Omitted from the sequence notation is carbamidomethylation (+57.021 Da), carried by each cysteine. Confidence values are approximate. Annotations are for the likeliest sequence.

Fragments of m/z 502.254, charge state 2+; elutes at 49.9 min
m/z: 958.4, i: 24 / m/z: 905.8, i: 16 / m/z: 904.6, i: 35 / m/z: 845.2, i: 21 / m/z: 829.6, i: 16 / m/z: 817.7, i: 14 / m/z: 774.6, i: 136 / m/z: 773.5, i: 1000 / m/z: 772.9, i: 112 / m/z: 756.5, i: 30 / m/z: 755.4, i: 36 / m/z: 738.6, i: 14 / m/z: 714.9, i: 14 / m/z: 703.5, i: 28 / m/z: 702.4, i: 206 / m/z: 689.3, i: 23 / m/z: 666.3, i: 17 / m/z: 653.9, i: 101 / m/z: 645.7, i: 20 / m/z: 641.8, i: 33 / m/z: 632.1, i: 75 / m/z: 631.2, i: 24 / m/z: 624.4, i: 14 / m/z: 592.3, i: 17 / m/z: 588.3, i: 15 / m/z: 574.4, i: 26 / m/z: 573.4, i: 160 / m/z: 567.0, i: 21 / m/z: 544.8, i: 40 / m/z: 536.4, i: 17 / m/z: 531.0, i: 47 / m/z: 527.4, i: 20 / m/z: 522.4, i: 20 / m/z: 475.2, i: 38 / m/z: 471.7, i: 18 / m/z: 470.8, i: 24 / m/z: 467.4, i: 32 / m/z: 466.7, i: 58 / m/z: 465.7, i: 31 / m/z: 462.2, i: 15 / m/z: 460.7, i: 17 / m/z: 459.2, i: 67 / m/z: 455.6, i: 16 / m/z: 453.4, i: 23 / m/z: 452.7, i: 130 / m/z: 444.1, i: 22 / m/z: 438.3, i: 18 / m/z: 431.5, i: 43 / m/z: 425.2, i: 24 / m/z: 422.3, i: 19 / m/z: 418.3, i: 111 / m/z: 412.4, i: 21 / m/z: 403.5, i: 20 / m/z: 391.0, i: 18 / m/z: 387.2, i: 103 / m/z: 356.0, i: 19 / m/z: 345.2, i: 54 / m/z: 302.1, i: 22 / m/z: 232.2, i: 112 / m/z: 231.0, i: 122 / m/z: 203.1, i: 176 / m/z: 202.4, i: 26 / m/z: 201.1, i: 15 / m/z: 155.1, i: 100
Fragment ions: y3 at 345.2, y4 at 459.2, y5 at 573.4, y6 at 702.4, y7 at 773.5, y7++ at 387.2, y8++ at 452.7, b2 at 231.0, b3 at 302.1, a2 at 203.1, y5 M+1 at 574.4, y6 M+1 at 703.5, y7 M+1 at 774.6
Match: VMAENNLGR - confident, 99%
Modifications: none
Chemical formula: C40H70N14O14S
Calculated mass: 1002.4917 Da
Intensity explained: 57%
Backbone bonds with an ion: 6 of 8
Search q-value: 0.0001
Source protein: Neuronal cell adhesion molecule (NRCAM, A0A3Q1M3L7)
Taxon: Bos taurus
Neutral mass: 1002.493 Da
Residues whose order the peaks leave open: L7-R9

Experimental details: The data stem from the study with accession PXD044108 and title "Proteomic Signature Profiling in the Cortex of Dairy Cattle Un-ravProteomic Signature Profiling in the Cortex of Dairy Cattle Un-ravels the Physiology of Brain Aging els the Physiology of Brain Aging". organism=Bos taurus. Conditions of this sample: material: brain cortex; health: healthy; treatment: adult (7-12 years). Proteins were digested with trypsin. Fragmentation: CID; instrument: LTQ Orbitrap. Expect fragment mass errors of up to 0.5 m/z.